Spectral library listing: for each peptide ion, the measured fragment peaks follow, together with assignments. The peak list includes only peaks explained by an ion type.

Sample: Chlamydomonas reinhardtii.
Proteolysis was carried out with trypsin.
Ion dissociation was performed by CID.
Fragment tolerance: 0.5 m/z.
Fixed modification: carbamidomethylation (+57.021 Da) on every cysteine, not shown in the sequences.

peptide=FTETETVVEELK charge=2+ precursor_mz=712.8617
249.12	67	b2+
518.26	213	y4+
590.21	196	b5-H2O+
608.19	96	b5+
617.38	361	y5+
618.43	75	y5+ 13C
639.40	110	y11++
703.93	999	p-H2O++
790.33	101	b7-H2O+
808.29	93	b7+
817.45	407	y7+
818.42	155	y7+ 13C
889.54	78	b8-H2O+
946.54	222	y8+
947.45	97	y8+ 13C
1047.56	314	y9+
1048.64	143	y9+ 13C
1158.61	77	y10-H2O+
1176.62	388	y10+
1177.64	170	y10+ 13C
Posterior probability: 99%

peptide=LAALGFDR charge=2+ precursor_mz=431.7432
185.21	236	b2+
256.20	275	b3+
339.86	89	y6++
341.29	254	a4+
369.31	287	b4+
370.26	56	b4+ 13C
398.29	71	a5+
437.25	69	y3+
438.21	19	y3+ 13C
494.21	999	y4+
495.14	236	y4+ 13C
607.31	310	y5+
608.29	98	y5+ 13C
678.36	814	y6+
679.29	284	y6+ 13C
749.36	82	y7+
750.34	34	y7+ 13C
Posterior probability: 99%